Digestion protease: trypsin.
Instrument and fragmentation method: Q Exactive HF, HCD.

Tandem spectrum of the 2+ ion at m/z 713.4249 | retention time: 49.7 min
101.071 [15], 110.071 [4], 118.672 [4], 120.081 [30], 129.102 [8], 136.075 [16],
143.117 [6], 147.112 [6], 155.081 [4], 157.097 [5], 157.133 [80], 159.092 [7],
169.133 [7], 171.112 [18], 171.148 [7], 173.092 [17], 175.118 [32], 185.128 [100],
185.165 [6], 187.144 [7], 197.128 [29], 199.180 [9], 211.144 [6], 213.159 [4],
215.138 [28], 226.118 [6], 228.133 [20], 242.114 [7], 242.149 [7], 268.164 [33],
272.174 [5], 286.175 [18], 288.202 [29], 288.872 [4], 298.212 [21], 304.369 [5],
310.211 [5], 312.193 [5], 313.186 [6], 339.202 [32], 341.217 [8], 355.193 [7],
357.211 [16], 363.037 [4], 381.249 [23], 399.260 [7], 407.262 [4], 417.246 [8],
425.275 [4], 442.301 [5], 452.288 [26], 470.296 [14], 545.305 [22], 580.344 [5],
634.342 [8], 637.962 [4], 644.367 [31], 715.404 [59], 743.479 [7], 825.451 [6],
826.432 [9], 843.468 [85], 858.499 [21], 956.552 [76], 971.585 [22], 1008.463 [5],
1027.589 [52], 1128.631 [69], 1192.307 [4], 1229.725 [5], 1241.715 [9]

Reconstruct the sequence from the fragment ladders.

Neutral precursor mass: 1424.835 Da, from m/z 713.4249 at charge 2+.

y series, reading in from the C-terminus, initial value water plus a proton (19.018):
y1 175.118: +156.100 = R
y2 288.202: +113.084 = L/I
y3 417.246: +129.044 = E
y4 545.305: +128.059 = Q
y5 644.367: +99.062 = V
y6 715.404: +71.037 = A
y7 843.468: +128.064 = Q
y8 956.552: +113.084 = L/I
y9 1027.589: +71.037 = A
y10 1128.631: +101.042 = T
y11 1241.715: +113.084 = L/I
Last y -> MH+ (whole peptide): 184.13 = a gap, perhaps A + L/I

The b series is read from the N-terminus and starts from a proton (1.007):
b2 185.128: +184.121 = a gap, perhaps A + L/I
b3 298.212: +113.084 = L/I
b4 399.260: +101.048 = T
b5 470.296: +71.036 = A

Putting the steps together: (184.121 Da)LTALQAVQELR. This is not a full sequence. I and L are not distinguished.

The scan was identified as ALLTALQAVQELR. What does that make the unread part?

AL weighs 184.121, for the gap of 184.121.
Calculated mass 1424.835 Da; observed 1424.835 Da.

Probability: 99%
Ion assignments: Imm-Q 101.071 | internal-AV-CO 143.117 | internal-TA-H2O 155.081 | a(2) 157.133 | internal-AV 171.112 | internal-TA 173.092 | y(1) 175.118 | b(2) 185.128 | internal-LT-CO 187.144 | internal-LT-H2O 197.128 | internal-LT 215.138 | internal-VQ 228.133 | internal-LQ 242.149 | internal-LTA-H2O 268.164 | internal-LTA 286.175 | y(2) 288.202 | b(3) 298.212 | internal-ALQ 313.186 | b(4)-H2O 381.249 | b(4) 399.260 | y(3) 417.246 | a(5) 442.301 | b(5)-H2O 452.288 | b(5) 470.296 | y(4) 545.305 | y(5) 644.367 | y(6) 715.404 | y(7)-H2O 825.451 | y(7)-NH3 826.432 | y(7) 843.468 | y(8) 956.552 | y(9) 1027.589 | y(10) 1128.631 | y(11) 1241.715